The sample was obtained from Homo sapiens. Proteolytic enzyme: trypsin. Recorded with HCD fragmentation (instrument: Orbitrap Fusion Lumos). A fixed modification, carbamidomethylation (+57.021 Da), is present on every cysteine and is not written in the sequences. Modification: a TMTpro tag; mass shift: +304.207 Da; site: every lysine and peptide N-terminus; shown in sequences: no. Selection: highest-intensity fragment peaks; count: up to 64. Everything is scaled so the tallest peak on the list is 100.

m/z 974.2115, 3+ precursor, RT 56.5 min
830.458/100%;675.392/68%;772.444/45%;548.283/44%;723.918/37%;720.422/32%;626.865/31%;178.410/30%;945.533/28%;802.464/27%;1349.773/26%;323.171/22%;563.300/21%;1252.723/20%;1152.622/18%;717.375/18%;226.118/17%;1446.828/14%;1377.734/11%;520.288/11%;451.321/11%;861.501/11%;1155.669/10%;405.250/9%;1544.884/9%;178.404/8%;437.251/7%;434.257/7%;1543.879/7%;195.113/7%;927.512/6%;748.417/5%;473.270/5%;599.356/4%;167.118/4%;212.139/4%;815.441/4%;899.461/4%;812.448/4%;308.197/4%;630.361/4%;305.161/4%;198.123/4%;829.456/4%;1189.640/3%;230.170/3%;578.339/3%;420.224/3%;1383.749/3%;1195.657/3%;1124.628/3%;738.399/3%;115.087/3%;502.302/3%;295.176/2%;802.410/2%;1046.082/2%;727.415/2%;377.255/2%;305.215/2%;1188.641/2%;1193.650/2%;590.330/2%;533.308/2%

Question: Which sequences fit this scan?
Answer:
1) EEPGLPPQPQPPPPPLPQPGDK [99%]

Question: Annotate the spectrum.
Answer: 451.321: y(1) | 720.422: y(4) | 945.533: y(6) | 473.270: y(6)++ | 1155.669: y(8) | 578.339: y(8)++ | 1252.723: y(9) | 626.865: y(9)++ | 1349.773: y(10) | 675.392: y(10)++ | 1446.828: y(11) | 723.918: y(11)++ | 1543.879: y(12) | 772.444: y(12)++ | 1046.082: y(17)++ | 434.257: b(1) | 563.300: b(2) | 717.375: b(4) | 830.458: b(5) | 927.512: b(6) | 1152.622: b(8) | 1377.734: b(10) | 812.448: b(5)-H2O | 802.464: a(5) | 1124.628: a(8) | 167.118: int PP-CO | 195.113: int PP | 198.123: int PQ-CO | 226.118: int PQ | 308.197: int LPP | 323.171: int PPQ | 405.250: int PPPL | 420.224: int PPQP | 502.302: int PPPPL | 533.308: int PPLPQ | 548.283: int PPQPQ | 590.330: int PGLPPQ | 599.356: int PPPPPL | 630.361: int PPPLPQ | 305.215: whole tag | 1544.884: y(12) M+1

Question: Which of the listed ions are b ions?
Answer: b1, b2, b4, b5, b6, b8 and b10.